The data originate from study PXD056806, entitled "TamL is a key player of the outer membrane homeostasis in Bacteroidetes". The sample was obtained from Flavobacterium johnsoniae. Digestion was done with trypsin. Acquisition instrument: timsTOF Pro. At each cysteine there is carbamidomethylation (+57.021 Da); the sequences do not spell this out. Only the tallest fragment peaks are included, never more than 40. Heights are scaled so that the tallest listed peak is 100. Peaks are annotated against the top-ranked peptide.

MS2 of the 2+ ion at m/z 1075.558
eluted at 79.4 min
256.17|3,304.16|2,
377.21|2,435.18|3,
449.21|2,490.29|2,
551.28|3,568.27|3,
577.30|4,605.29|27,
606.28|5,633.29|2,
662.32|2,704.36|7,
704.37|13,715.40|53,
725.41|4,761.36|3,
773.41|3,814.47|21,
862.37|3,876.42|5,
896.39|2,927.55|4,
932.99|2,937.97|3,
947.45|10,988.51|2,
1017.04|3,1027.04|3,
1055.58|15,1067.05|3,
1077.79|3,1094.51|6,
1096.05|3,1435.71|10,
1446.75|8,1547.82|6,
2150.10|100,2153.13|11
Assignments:
int(GVV) 256.17
y3+ 377.21
b4+ 449.21
y4+ 490.29
a6+ 577.30
b6+ 605.29
b7+ 704.36
y6+ 715.40
y14++ 773.41
y7+ 814.47
b9+ 876.42
y8+ 927.55
y17++ 932.99
b10+ 947.45
precursor-NH3++ 1067.05
b11+ 1094.51
b14+ 1435.71
y13+ 1446.75
precursor+ 2150.10
Best hit: VADYGVVGDAFEIVPQLTEK
Match confidence: 0.99
Mods: none; Chemical formula: C98H152N22O32; Theoretical neutral mass: 2149.0943 Da; Backbone bonds with an ion: 12 of 19; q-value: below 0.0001; From protein: Electron transfer flavoprotein alpha subunit apoprotein (SAMN05444388_101468, A0A1M5GLR6); Position in protein: 294-313; Protein's organism: Flavobacterium johnsoniae